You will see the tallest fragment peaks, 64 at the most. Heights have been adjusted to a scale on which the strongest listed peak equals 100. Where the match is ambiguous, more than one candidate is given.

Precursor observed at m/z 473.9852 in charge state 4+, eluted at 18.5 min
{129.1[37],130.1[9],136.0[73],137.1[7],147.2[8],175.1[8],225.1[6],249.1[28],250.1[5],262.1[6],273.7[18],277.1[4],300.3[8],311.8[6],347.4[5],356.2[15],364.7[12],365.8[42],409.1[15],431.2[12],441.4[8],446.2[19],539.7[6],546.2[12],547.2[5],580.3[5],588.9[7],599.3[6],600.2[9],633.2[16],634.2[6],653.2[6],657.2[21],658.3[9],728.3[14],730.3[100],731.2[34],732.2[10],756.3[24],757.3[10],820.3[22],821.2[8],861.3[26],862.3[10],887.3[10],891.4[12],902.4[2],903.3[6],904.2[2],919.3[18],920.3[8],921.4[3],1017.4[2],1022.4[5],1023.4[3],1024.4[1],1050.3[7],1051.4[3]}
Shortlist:
- IYGGRQSNGVMPSHFSR	high, 99%
Formula: C81H125N27O24S; Share of listed intensity explained: 54%; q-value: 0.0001; Protein: Small ribosomal subunit protein eS19 (XELAEV_18003966mg, A0AA97PYN5); Residues: 123-139; Observed mass: 1891.912 Da
Fragment assignments:
mz,ion
136.0,Y immonium
175.1,y1
249.1,a2
262.1,y2
273.7,y4^2+
277.1,b2
365.8,y6^2+
409.1,y3
431.2,y7^2+
546.2,y4
633.2,y5
634.2,y5 iso1
657.2,b6-18
730.3,y6
731.2,y6 iso1
861.3,y7
862.3,y7 iso1
1017.4,y9

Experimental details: Sample from Xenopus laevis. Recorded for this sample: material: egg extract; extract: biotinylated H3.3 N-terminal tail peptide pull-down, streptavidin beads. The proteins underwent trypsin digestion. The instrument was Orbitrap Fusion, and the fragmentation method was HCD. MS2 resolution: low (0.5 m/z tolerance).